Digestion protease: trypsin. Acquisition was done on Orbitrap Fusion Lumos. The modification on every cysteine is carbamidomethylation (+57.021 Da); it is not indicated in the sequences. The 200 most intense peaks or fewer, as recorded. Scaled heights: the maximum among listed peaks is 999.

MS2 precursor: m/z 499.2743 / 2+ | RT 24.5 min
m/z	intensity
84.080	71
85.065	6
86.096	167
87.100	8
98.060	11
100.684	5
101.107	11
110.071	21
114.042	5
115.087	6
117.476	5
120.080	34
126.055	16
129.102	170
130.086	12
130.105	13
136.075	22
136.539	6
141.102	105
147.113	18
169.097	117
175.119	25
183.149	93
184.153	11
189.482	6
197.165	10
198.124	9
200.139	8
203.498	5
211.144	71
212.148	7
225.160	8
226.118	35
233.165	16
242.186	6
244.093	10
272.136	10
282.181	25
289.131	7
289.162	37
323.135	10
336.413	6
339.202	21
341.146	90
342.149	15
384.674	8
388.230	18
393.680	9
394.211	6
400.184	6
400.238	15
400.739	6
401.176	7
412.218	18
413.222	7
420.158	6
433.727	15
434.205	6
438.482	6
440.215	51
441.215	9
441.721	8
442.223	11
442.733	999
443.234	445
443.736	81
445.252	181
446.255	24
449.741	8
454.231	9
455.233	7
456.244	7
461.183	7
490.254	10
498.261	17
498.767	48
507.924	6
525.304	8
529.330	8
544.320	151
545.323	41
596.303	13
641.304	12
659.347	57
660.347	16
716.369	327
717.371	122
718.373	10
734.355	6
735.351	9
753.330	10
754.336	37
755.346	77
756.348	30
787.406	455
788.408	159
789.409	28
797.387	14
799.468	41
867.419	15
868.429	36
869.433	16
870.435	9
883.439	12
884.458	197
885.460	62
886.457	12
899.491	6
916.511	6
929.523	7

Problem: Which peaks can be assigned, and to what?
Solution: 175.119 = y1; 289.162 = y3; 388.230 = y4; 445.252 = y5; 544.320 = y6; 659.347 = y7; 716.369 = y8; 787.406 = y9; 394.211 = y9^2+; 884.458 = y10; 442.733 = y10^2+; 211.144 = b2; 282.181 = b3; 339.202 = b4; 454.231 = b5; 272.136 = y3-17; 433.727 = y10-18^2+; 183.149 = a2; 141.102 = internal PA-28; 169.097 = internal PA; 226.118 = internal PAG; 244.093 = internal AGD; 341.146 = internal PAGD; 440.215 = internal PAGDV; 86.096 = imm L/I; 87.100 = imm L/I isotope; 184.153 = a2 isotope; 212.148 = b2 isotope; 342.149 = internal PAGD isotope; 441.215 = internal PAGDV isotope; 443.234 = y10^2+ isotope; 443.736 = y10^2+ 2nd isotope; 446.255 = y5 isotope; 545.323 = y6 isotope; 660.347 = y7 isotope; 717.371 = y8 isotope; 718.373 = y8 2nd isotope; 788.408 = y9 isotope; 789.409 = y9 2nd isotope; 885.460 = y10 isotope; 886.457 = y10 2nd isotope

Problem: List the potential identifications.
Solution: IPAGDVGVGGR, firm